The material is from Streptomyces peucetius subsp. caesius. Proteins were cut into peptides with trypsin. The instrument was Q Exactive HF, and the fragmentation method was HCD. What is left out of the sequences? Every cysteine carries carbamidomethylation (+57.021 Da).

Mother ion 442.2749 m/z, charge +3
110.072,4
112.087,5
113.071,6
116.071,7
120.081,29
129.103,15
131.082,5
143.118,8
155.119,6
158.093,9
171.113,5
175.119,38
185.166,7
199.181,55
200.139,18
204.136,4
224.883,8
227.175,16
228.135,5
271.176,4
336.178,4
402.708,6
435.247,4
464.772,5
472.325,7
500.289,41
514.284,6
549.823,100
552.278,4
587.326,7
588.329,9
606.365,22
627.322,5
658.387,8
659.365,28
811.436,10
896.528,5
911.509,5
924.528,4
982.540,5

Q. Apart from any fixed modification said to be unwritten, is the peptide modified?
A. No, none to report.

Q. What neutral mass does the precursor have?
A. Neutral mass: 1323.803 Da; formula: (m/z − 1.00728) × 3.

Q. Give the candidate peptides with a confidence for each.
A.
1. LLVANRGEIAIR, very strong, 99%

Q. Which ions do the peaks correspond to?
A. 549.823 y10²⁺; 199.181 a2; 500.289 y9²⁺; 175.119 y1; 606.365 y11²⁺; 227.175 b2; 158.093 y1-NH3; 658.387 y6; 143.118 internal-VA-CO; 472.325 y4; 982.540 y9-NH3; 171.113 internal-VA; 911.509 y8-NH3; 112.087 imm R-NH3; 464.772 y8²⁺; 271.176 y2-NH3

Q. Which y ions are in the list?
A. y1, y4, y6, y8, y9, y10 and y11.

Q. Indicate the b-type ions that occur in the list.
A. b2.

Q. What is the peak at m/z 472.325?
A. The peak at m/z 472.325 is assigned to y4, which represents the last 4 residues (IAIR), charge 1+.

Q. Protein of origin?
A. Pyruvate carboxylase (OGH68_01335, A0ABY6HZW2), residues 5 to 16.